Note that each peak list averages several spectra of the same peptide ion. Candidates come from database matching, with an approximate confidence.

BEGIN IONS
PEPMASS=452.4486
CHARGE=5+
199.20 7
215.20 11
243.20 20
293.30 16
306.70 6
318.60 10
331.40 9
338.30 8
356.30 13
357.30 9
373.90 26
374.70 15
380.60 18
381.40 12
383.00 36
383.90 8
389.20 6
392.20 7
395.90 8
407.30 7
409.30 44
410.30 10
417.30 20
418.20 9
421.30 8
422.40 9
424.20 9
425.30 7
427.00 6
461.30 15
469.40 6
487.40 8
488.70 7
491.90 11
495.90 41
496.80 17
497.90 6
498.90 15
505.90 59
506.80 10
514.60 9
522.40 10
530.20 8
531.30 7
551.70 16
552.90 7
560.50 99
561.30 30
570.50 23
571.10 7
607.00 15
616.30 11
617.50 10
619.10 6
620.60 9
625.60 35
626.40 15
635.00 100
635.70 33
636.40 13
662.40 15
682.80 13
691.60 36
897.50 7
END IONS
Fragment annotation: {"y3+ +PHR": 409.30, "y4+ +L": 522.40, "y5+ +L": 635.70, "y6++ +E": 383.00, "y8++ +IL": 495.90, "y9++ +E": 560.50, "y10+++ +E": 417.30, "b8+": 897.50, "b9++ +I": 505.90, "b10++ +E": 570.50, "b11++ +E": 635.00, "b12++ +I": 691.60, "y3-NH3+": 392.20, "y3+ isotope": 410.30}
Candidate sequences:
1) TTNTHTLQIEEILELLPHR [0.99]
Modifications: none; Chemical formula: C99H164N28O32; Theoretical neutral mass: 2257.2066 Da; Protein match: 3-hydroxyacyl-[acyl-carrier-protein] dehydratase FabZ (fabZ, P0A6Q6); Residues: 2-20; Taxon: Escherichia coli

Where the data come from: The sample derives from Escherichia coli. Peptides were fragmented with CID. Low-resolution MS/MS; allow 0.5 m/z on fragment masses.